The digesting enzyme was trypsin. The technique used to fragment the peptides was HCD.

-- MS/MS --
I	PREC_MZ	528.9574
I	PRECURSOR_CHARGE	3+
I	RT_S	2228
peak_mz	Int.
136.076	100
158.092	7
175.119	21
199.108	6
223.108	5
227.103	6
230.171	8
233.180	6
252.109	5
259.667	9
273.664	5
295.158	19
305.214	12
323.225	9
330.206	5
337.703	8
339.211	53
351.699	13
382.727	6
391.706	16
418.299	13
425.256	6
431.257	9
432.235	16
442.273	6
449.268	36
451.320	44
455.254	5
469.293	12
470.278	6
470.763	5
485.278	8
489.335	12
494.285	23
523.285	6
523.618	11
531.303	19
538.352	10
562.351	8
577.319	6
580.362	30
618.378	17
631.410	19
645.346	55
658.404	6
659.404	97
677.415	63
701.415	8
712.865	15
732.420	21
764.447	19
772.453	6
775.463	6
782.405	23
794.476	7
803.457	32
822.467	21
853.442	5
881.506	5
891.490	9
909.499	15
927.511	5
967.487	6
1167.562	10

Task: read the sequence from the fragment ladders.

The neutral mass is 1583.850 Da for the 3+ precursor at m/z 528.9574.

Stepping through the y ions from the C-terminus, beginning from water plus a proton (19.018):
y1 175.119: +156.101 = R
y3 432.235: +257.116 = tentatively A + W, or E + Q, order unknown
y4 531.303: +99.068 = V
y5 645.346: +114.043 = N
y6 782.405: +137.059 = H
y7 853.442: +71.037 = A
y8 967.487: +114.045 = N
y10 1167.562: +200.075 = tentatively A + E, order unknown
From the final y ion to the whole peptide (MH+): 417.30 = L/I with the terminal +304.21

b series, N-terminal end first, starting from the mass of a proton (1.007):
b1 418.299: +417.292 = L/I with the terminal +304.21
b2 489.335: +71.036 = A
b3 618.378: +129.043 = E
b4 732.420: +114.042 = N
b5 803.457: +71.037 = A

So far the sequence reads (tmtpro)-LAENAHNV<gap 257.116>R, with masses in place of the unread parts. L is written for L/I.

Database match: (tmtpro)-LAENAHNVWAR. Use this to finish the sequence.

257.116: WA, 257.116 by calculation
Its calculated mass is 1583.849 Da, and the precursor gives 1583.850.

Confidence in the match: confident, 99%
Matched peaks:
y1-NH3: 158.092
y1: 175.119
cleaved tag: 305.214
y6++: 391.706
b1: 418.299
y3: 432.235
b6++: 470.763
b2: 489.335
precursor-NH3+++: 523.285
precursor-NH3+++ isotope: 523.618
y4: 531.303
b8++: 577.319
b3: 618.378
y5: 645.346
b4: 732.420
a5: 775.463
y6: 782.405
b5: 803.457
y7: 853.442
y8: 967.487
y10: 1167.562